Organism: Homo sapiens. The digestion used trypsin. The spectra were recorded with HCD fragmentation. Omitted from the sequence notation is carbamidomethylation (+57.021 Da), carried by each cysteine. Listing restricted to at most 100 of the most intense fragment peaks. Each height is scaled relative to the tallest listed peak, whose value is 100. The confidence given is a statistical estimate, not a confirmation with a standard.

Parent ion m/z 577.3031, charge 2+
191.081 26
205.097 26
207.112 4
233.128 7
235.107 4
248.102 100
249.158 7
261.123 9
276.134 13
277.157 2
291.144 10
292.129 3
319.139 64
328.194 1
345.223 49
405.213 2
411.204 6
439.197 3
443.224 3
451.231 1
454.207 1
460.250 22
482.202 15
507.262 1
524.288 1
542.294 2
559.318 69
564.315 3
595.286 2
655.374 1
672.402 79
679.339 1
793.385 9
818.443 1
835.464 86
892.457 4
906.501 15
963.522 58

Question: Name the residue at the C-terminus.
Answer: Arginine [R].

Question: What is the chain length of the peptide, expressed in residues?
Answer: Number of residues: 10.

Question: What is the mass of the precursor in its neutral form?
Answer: It comes to 1152.592 Da, via (m/z − 1.00728) × 2.

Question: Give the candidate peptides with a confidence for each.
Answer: [Carbamyl]-FGAYIVDGLR [very strong, 99%]

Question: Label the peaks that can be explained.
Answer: b1 (191.081), internal AY-CO (207.112), internal AY (235.107), b2 (248.102), a3 (291.144), internal GAY (292.129), b3 (319.139), y3-NH3 (328.194), y3 (345.223), internal GAYI (405.213), y4-NH3 (443.224), a4 (454.207), y4 (460.250), b4 (482.202), y5-NH3 (542.294), y5 (559.318), b5 (595.286), y6-NH3 (655.374), y6 (672.402), y7-NH3 (818.443), y7 (835.464), y8 (906.501), y9 (963.522)